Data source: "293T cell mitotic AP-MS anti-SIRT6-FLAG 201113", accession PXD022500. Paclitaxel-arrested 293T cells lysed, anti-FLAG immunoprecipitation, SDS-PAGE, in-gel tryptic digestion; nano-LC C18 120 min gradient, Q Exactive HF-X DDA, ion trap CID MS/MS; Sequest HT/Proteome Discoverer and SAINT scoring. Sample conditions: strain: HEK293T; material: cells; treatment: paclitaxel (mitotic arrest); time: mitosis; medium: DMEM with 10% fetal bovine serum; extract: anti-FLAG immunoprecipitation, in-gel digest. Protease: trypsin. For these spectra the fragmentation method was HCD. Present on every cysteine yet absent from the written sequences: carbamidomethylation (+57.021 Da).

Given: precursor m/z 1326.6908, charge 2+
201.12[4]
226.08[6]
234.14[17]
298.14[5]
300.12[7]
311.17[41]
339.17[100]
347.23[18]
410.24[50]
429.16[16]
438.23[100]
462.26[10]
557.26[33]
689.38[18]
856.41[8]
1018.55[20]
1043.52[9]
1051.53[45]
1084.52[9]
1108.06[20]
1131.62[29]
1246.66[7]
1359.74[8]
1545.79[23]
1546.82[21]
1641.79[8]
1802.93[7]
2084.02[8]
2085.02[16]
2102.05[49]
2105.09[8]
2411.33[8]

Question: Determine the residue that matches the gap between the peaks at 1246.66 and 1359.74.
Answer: Between the peaks lies a gap of 113.08, matching leucine or isoleucine (L/I), for which the residue mass is 113.08.

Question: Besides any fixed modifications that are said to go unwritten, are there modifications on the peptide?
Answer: Yes. What should be reported: cyclisation to pyroglutamate on the N-terminus.

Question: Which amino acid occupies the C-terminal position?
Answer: Residue: lysine (K).

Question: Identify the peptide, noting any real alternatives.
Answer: (-17.03)-QNIVLPSDEKGELDLSLENLDLSK (confidence 0.99)

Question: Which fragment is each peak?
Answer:
* 201.12 = int LS
* 226.08 = b2
* 234.14 = y2
* 300.12 = int PSD
* 311.17 = a3
* 339.17 = b3
* 347.23 = y3
* 410.24 = a4
* 429.16 = int PSDE
* 438.23 = b4
* 462.26 = y4
* 557.26 = int PSDEK
* 689.38 = y6
* 1018.55 = y9
* 1051.53 = y19^2+
* 1108.06 = y20^2+
* 1131.62 = y10
* 1246.66 = y11
* 1359.74 = y12
* 1545.79 = y14
* 1802.93 = y16
* 2084.02 = y19-18
* 2085.02 = y19-17
* 2102.05 = y19

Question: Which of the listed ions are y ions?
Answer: y2, y3, y4, y6, y9, y10, y11, y12, y14, y16, y19 and y20.

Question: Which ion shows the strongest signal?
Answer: m/z 438.23 is identified as b4, representing the first 4 residues (QNIV), charge 1+.

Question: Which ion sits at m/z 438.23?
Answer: Peak at m/z 438.23, assigned b4: the first 4 residues (QNIV), charge 1+.